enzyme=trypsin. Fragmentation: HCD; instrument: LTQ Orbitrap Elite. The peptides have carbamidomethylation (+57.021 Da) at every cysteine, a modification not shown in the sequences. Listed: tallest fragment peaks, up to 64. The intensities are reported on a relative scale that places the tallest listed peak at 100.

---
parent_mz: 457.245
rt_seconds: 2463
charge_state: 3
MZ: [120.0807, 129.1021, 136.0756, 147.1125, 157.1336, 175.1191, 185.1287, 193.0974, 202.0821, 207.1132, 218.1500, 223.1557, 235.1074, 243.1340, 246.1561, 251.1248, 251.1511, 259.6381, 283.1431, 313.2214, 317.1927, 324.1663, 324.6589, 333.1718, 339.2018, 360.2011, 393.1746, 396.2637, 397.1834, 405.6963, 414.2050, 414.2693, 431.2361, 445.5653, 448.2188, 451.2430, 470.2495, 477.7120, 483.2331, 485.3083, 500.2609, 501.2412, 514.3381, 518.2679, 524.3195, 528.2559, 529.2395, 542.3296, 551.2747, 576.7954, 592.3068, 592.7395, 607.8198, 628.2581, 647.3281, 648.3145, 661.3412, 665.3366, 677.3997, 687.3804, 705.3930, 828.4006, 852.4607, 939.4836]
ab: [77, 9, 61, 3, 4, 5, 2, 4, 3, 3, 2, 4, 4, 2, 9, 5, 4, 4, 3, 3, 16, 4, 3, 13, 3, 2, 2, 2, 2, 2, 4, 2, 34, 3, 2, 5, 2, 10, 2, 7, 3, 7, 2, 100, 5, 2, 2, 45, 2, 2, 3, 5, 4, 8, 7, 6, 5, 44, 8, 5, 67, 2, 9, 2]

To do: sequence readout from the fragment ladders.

The precursor is at m/z 457.245, its charge is 3+, and its neutral mass is 1368.713 Da.

Here is the y series, read from the C-terminus and starting from water plus a proton (19.018):
y1 175.1191: +156.1013 = R
y2 246.1561: +71.0370 = A
y3 317.1927: +71.0366 = A
y4 431.2361: +114.0434 = N
y5 518.2679: +87.0318 = S
y6 665.3366: +147.0687 = F
y7 828.4006: +163.0640 = Y
From the end of the y ladder to the whole peptide (MH+): 541.32 = a gap (residues unknown)

b ladder as read from the N-terminus, with a proton (1.007) as the base:
b(n) 313.2214: +312.2141 = a mass that would fit R + R
b(n) 414.2693: +101.0479 = T
b(n) 485.3083: +71.0390 = A
b(n) 542.3296: +57.0213 = G
b(n) 705.3930: +163.0634 = Y
b(n) 852.4607: +147.0677 = F

Combined: (312.2141 Da)TAGYFSNAAR. These steps give only the mass of each gap.

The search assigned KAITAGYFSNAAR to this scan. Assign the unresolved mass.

KAI accounts for the 312.2141 gap (calc. 312.216).
Its calculated mass is 1368.715 Da, and the precursor gives 1368.713.

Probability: 99%
Matched peaks: y1 175.1191 | y2 246.1561 | y3 317.1927 | y4 431.2361 | y5 518.2679 | y5++ 259.6381 | y6 665.3366 | y6++ 333.1718 | y7 828.4006 | b3 313.2214 | b4 414.2693 | b5 485.3083 | b6 542.3296 | b7 705.3930 | b8 852.4607 | b9++ 470.2495 | y4-NH3 414.2050 | y5-H2O 500.2609 | y5-NH3 501.2412 | y5-NH3++ 251.1248 | y6-H2O 647.3281 | y6-NH3 648.3145 | y6-H2O++ 324.1663 | y6-NH3++ 324.6589 | y7-H2O++ 405.6963 | y11-H2O++ 576.7954 | b4-H2O 396.2637 | b6-H2O 524.3195 | b7-H2O 687.3804 | a6 514.3381 | a7 677.3997 | precursor-H2O+++ 451.2430 | internal-AI-CO 157.1336 | internal-AI 185.1287 | internal-SN 202.0821 | internal-FS-CO 207.1132 | internal-FS 235.1074 | internal-TAGY 393.1746 | immonium F 120.0807 | immonium Y 136.0756